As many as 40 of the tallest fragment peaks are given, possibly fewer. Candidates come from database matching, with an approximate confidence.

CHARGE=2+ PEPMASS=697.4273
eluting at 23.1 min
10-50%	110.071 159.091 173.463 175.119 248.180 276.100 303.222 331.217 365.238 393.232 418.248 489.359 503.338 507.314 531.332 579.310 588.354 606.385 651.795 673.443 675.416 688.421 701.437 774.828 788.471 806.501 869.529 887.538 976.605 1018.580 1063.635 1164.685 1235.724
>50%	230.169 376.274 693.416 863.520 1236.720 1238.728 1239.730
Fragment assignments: 376.27 -> y1, 507.31 -> y2, 606.39 -> y3, 693.42 -> y4, 806.50 -> y5, 863.52 -> y6, 976.61 -> y7, 1063.64 -> y8, 331.22 -> b1, 418.25 -> b2, 531.33 -> b3, 588.35 -> b4, 701.44 -> b5, 788.47 -> b6, 887.54 -> b7, 1018.58 -> b8, 869.53 -> b7-H2O, 303.22 -> a1, 503.34 -> a3, 673.44 -> a5, 688.42 -> p-H2O^2+, 230.17 -> cleaved tag
Candidate: (tmt)-TSIGISVMK(tmt) (confident, 99%)
Elemental formula: C56[13C]8H114N12[15N]2O17S; Theoretical neutral mass: 1392.8416 Da; Explained intensity: 58%; Cleavages seen: 8 of 8; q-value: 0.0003; Protein: DNA-directed RNA polymerases I, II, and III subunit RPABC1 (CTHT_0030140, G0S3P6); Protein positions: 104-112; Organism: Chaetomium thermophilum; Precursor neutral mass: 1392.840 Da; Stretches of unproven order: none

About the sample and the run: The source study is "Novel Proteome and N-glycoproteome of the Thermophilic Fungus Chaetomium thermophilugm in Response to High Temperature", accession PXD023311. Sample organism: Thermochaetoides thermophila. Sample conditions: strain: CGMCC 3.17990; material: mycelium; medium: CCM medium; time: 3 days growth; temperature: 30, 50 and 55 °C mixed in one TMT set; fraction: 7. Digest: trypsin. MS instrument: Q Exactive Plus | fragmentation: HCD.